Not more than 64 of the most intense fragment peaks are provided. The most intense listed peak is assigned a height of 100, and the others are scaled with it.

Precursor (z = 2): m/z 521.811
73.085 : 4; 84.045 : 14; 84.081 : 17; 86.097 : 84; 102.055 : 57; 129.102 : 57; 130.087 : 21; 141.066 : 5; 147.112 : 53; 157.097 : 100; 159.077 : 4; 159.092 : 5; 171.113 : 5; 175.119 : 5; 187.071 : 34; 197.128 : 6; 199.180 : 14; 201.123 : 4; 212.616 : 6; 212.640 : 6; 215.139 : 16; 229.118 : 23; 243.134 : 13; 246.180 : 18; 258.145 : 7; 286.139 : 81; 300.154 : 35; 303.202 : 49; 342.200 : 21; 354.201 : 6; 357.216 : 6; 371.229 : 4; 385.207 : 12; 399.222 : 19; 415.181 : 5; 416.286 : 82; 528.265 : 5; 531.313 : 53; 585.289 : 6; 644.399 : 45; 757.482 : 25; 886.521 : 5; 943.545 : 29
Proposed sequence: VGELIDLGVK
Conf.: 50%
Other contenders: VGELIDIGVK - 50%
Neutral mass: 1041.607 Da
Annotation (best match): 147.112 -> y1, 246.180 -> y2, 303.202 -> y3, 416.286 -> y4, 531.313 -> y5, 644.399 -> y6, 757.482 -> y7, 886.521 -> y8, 943.545 -> y9, 157.097 -> b2, 286.139 -> b3, 399.222 -> b4, 130.087 -> y1-NH3, 129.102 -> a2, 258.145 -> a3, 371.229 -> a4, 159.077 -> internal GE-CO, 171.113 -> internal LG, 187.071 -> internal GE, 201.123 -> internal ID-CO, 215.139 -> internal EL-CO, 229.118 -> internal ID, 243.134 -> internal EL, 300.154 -> internal GEL, 342.200 -> internal LID, 385.207 -> internal DLGV, 84.045 -> imm(E-H2O), 84.081 -> imm(K-NH3), 86.097 -> imm(L/I), 102.055 -> imm(E)

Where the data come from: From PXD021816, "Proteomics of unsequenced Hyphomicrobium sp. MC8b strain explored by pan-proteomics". Species sampled: Hyphomicrobium sp. MC8b. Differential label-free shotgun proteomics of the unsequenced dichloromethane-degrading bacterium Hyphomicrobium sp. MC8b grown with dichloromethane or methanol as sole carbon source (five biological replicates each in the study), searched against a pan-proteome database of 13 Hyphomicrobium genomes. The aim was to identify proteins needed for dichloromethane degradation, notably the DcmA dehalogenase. The sample: strain: MC8b; material: cells; medium: mineral minimal medium; time: exponential phase; genome: PRJEB40967. Protease: trypsin. The peptides were measured on Q Exactive HF.